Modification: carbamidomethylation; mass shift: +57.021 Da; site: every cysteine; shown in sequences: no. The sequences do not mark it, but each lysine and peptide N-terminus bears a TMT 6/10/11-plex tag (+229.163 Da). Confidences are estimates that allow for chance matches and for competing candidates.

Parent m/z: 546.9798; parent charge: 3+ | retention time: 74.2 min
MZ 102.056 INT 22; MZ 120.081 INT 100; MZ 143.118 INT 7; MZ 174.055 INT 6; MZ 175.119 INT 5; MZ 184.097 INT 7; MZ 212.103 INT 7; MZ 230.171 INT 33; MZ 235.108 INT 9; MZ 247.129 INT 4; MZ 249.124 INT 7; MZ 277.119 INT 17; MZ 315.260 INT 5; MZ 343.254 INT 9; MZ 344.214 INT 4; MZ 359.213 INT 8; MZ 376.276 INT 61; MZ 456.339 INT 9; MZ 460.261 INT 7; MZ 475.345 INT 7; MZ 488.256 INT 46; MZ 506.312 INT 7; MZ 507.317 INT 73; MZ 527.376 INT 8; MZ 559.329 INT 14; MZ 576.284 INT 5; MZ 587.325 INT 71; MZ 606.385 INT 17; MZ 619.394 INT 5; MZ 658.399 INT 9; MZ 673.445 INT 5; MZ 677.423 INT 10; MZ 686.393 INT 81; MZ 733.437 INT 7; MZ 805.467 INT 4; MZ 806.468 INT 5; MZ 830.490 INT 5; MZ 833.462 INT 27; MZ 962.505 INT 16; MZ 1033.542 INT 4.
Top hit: EEVVFEAVMK, probability 99%
PTMs: only the fixed ones
Monoisotopic mass: 1637.9104 Da
Share of listed intensity explained: 84%
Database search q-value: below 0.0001
Source protein: Kelch-like protein 41 (Klhl41, A2AUC9)
Protein positions: 193-202
Taxon: Mus musculus
Neutral mass: 1637.918 Da
Peaks accounted for: immonium F = 120.081; b4 = 686.393; y2 = 507.317; b3 = 587.325; y1 = 376.276; b2 = 488.256; cleaved tag = 230.171; b5 = 833.462; immonium E = 102.056; y3 = 606.385; internal FE = 277.119; b6 = 962.505; a3 = 559.329; y4 = 677.423; a4 = 658.399; b1 = 359.213; a2 = 460.261; internal FE-CO = 249.124; y5 = 806.468; b7 = 1033.542; a5 = 805.467

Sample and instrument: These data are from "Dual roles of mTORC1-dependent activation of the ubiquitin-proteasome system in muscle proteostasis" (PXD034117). The material is from Mus musculus. Sample details: material: skeletal muscle. Protein digestion was performed with trypsin. The spectra were recorded on Q Exactive HF.